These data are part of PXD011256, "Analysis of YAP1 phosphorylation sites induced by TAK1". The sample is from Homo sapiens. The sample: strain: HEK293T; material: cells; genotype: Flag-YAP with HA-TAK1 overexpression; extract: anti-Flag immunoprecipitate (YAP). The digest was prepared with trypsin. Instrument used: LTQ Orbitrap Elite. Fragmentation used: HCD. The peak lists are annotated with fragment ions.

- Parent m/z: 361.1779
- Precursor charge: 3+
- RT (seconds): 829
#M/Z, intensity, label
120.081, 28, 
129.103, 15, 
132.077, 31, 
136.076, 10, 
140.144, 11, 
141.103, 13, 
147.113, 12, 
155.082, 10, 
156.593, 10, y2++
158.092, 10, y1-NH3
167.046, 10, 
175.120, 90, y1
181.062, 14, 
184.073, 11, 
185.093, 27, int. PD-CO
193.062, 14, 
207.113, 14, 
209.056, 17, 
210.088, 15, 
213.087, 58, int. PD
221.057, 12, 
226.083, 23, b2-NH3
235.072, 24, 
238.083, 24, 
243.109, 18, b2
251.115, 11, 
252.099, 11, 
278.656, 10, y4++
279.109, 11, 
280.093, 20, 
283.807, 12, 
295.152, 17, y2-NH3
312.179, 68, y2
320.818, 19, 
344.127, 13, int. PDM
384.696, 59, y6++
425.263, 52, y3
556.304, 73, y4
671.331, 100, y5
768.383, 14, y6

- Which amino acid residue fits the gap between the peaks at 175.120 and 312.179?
  The residue mass of histidine (H) is 137.059, which matches the gap of 137.059.

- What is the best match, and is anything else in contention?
  NQAPDMLHR
ID confidence: 99%

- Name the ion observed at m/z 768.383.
  The identity of the m/z 768.383 peak is y6: the last 6 residues (PDMLHR), charge 1+.

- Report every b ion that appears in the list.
  b2.

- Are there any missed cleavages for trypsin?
  None.

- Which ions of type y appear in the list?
  y1, y2, y3, y4, y5 and y6.